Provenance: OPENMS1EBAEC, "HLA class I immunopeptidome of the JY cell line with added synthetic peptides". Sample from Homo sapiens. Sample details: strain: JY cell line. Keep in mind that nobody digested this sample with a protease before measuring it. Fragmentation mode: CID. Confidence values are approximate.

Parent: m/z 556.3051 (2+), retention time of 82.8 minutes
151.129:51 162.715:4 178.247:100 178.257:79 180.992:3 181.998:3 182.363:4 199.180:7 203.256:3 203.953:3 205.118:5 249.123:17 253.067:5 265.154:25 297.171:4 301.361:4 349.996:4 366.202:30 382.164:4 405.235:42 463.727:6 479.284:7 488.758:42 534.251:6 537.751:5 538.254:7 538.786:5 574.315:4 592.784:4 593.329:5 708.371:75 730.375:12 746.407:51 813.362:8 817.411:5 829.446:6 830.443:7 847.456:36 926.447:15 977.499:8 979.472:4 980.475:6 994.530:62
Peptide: LLYENITFV
Estimated probability: 99%
Monoisotopic mass: 1110.5961 Da
Precursor mass error: -0.4 ppm
Backbone bonds with an ion: 5 of 8
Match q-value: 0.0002
Protein match: Prolyl 3-hydroxylase 2 (P3H2, Q8IVL5)
Position in protein: 445-453
Measured neutral mass: 1110.596 Da
Residues whose order the peaks leave open: L1-E4
Explained peaks:
m/z 994.530: b8
m/z 746.407: b6
m/z 847.456: b7
m/z 366.202: y3
m/z 265.154: y2
m/z 977.499: b8-NH3
m/z 199.180: a2
m/z 479.284: y4
m/z 829.446: b7-H2O
m/z 593.329: y5